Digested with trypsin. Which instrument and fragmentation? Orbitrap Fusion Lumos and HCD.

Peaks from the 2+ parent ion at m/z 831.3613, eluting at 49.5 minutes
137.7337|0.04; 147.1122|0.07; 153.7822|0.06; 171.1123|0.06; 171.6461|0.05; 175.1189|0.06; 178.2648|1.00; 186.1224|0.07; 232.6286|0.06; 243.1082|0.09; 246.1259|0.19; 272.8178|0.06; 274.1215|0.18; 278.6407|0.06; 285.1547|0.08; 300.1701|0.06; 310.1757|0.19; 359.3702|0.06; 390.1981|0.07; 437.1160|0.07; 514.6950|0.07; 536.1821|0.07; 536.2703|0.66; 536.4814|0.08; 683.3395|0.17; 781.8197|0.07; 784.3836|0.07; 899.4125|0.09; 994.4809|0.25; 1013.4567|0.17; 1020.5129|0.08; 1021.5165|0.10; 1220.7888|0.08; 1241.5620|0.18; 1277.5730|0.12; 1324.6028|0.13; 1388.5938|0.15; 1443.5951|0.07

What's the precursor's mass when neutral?
That works out to 1660.708 Da: (m/z − 1.00728) × 2.

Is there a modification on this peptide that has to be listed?
Yes. The peptide carries the following: propionamide on C2 and oxidation on M3.

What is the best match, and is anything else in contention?
VC[Propionamide]M[Oxidation]DLNDTFPEYK
Confidence: probable
Not ruled out: n/a

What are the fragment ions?
- 147.1122: y1
- 246.1259: a2
- 274.1215: b2
- 310.1757: y2
- 437.1160: int C[Propionamide]M[Oxidation]D
- 536.1821: b4
- 536.2703: y4
- 683.3395: y5
- 781.8197: y12(2+)
- 784.3836: y6
- 899.4125: y7
- 1013.4567: y8
- 1241.5620: y10
- 1324.6028: y11-64
- 1388.5938: y11

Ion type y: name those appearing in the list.
y1, y2, y4, y5, y6, y7, y8, y10, y11 and y12.